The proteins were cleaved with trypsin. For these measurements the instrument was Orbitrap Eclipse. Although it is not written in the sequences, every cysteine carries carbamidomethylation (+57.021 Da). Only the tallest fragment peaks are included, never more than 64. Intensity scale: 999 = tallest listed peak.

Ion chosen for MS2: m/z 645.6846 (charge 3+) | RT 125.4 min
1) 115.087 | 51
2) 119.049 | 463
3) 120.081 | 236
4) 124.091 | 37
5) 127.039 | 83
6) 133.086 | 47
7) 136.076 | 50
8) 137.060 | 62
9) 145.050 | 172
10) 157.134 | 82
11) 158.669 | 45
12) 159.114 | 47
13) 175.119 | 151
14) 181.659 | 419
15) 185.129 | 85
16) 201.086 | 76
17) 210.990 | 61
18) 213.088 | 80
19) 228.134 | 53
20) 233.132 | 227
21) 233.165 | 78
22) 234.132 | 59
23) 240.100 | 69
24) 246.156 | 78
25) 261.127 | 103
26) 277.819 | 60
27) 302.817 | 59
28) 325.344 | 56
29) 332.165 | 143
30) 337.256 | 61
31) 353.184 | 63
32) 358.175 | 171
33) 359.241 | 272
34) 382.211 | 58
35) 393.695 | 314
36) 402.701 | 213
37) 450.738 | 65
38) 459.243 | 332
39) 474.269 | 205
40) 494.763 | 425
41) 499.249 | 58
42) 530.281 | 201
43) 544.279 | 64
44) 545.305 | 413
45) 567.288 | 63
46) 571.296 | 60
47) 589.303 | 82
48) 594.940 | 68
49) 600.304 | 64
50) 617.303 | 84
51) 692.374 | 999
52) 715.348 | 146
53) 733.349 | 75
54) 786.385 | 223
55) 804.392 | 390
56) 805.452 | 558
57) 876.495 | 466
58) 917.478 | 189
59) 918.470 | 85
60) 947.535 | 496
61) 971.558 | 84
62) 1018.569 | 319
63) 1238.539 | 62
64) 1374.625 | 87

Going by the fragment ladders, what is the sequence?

In neutral form, the 3+ precursor at m/z 645.6846 has a mass of 1934.032 Da.

y ladder, read from the C-terminal end, beginning with water plus a proton (19.018):
y1 175.119: +156.101 = R
y2 246.156: +71.037 = A
y3 359.241: +113.085 = L/I
y4 474.269: +115.028 = D
y5 545.305: +71.036 = A
y6 692.374: +147.069 = F
y7 805.452: +113.078 = L/I
y8 876.495: +71.043 = A
y9 947.535: +71.040 = A
y10 1018.569: +71.034 = A
Mass difference, last y ion to MH+: 916.47 = residues not identified by this step

The b series is read from the N-terminus and starts from a proton (1.007):
b2 261.127: +260.120 = perhaps L/I + M(+15.99), or P + Y (order unknown)
b3 332.165: +71.038 = A
b? 589.303: +257.138 = perhaps E + K, or R + T (order unknown)
b? 733.349: +144.046 = perhaps G + S (order unknown)
b? 804.392: +71.043 = A
b? 917.478: +113.086 = L/I

What the steps support is <260.120>A<257.138><144.046>ALAAALFADLAR; they leave the rest open. Mass does not tell L from I, so L stands for either.

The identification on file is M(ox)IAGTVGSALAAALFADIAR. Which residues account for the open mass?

260.120 Da is M(ox)I, whose residues add up to 260.119.
257.138 Da is GTV, whose residues add up to 257.138.
144.046 Da is GS, whose residues add up to 144.053.
Peptide mass: 1934.030 Da (calculated).

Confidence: firm, 99%
Peak assignments: F immonium at 120.08, internal-IA-CO at 157.13, y1 at 175.12, internal-IA at 185.13, a2 at 233.13, y2 at 246.16, b2 at 261.13, b3 at 332.17, y3 at 359.24, y4 at 474.27, y5 at 545.31, b6-H2O at 571.30, b6 at 589.30, y6 at 692.37, b8-H2O at 715.35, b8 at 733.35, b9-H2O at 786.39, b9 at 804.39, y7 at 805.45, y8 at 876.50, b10 at 917.48, y9 at 947.54, y10 at 1018.57